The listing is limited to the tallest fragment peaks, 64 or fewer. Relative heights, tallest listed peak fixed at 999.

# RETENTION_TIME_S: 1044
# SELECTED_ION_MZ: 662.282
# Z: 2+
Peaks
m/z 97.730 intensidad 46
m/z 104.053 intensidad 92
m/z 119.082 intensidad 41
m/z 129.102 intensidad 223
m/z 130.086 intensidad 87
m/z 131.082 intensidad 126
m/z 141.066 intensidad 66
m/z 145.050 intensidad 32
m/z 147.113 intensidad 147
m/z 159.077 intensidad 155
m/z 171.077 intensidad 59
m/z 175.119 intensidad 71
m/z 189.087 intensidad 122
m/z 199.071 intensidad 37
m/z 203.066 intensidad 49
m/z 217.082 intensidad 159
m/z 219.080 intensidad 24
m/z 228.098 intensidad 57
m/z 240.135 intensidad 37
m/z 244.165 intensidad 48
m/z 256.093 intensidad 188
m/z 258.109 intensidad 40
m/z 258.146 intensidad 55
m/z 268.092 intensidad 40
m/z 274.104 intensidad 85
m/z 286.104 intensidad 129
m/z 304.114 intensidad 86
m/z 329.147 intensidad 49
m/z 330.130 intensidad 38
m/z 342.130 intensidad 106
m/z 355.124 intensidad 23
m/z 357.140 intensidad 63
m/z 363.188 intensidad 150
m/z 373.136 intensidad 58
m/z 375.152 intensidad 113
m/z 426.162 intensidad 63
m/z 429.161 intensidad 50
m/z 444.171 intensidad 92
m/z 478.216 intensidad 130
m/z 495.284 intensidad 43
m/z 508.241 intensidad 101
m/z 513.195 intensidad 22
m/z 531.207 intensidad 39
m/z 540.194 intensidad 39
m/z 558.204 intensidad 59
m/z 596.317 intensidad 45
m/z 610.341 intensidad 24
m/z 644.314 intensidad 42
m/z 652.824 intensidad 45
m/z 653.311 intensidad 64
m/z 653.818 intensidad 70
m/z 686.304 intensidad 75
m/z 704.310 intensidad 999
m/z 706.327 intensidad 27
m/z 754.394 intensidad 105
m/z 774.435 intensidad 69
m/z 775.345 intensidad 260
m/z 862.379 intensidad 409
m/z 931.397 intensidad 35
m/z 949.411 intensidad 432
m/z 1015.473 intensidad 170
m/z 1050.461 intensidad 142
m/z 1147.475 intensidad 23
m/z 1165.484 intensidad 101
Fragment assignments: 147.113: y1; 363.188: y3; 478.216: y4; 704.310: y6; 775.345: y7; 862.379: y8; 949.411: y9; 1050.461: y10; 1165.484: y11; 159.077: b2; 274.104: b3; 375.152: b4; 129.102: y1-H2O; 130.086: y1-NH3; 258.146: y2-H2O; 686.304: y6-H2O; 931.397: y9-H2O; 1147.475: y11-H2O; 141.066: b2-H2O; 256.093: b3-H2O; 357.140: b4-H2O; 444.171: b5-H2O; 531.207: b6-H2O; 131.082: a2; 171.077: internal TS-H2O; 189.087: internal TS; 199.071: internal DT-H2O; 203.066: internal SD; 217.082: internal DT; 286.104: internal SDT-H2O; 304.114: internal SDT; 342.130: internal PED; 429.161: internal PEDS; 558.204: internal PEDSE
What it could be:
1) ASDTSSAPEDSEK (confidence 99%)
Calculated mass: 1322.5474 Da
Bond coverage: 9 of 12
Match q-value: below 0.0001
Measured neutral mass: 1322.549 Da

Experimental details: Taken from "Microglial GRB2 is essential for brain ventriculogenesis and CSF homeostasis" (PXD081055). The sample was sourced from Mus musculus. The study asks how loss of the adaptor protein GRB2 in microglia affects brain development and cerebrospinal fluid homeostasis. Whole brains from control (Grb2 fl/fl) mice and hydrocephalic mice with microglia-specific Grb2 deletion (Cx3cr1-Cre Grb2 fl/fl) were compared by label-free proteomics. Whole brain lysed in RIPA, reduced, alkylated, chloroform/methanol precipitated, LysC/trypsin digested, C18 desalted; nanoLC (nanoACQUITY C18, 180 min gradient) on Q Exactive Plus, data-dependent top-20 HCD, label-free quantification. Experimental condition: material: whole brain; genotype: microglia-specific Grb2 knockout (Cx3cr1-Cre Grb2 fl/fl); health: hydrocephalus. Protease for the digest: trypsin. The peptide ions were fragmented by HCD; the mass spectrometer was Q Exactive Plus.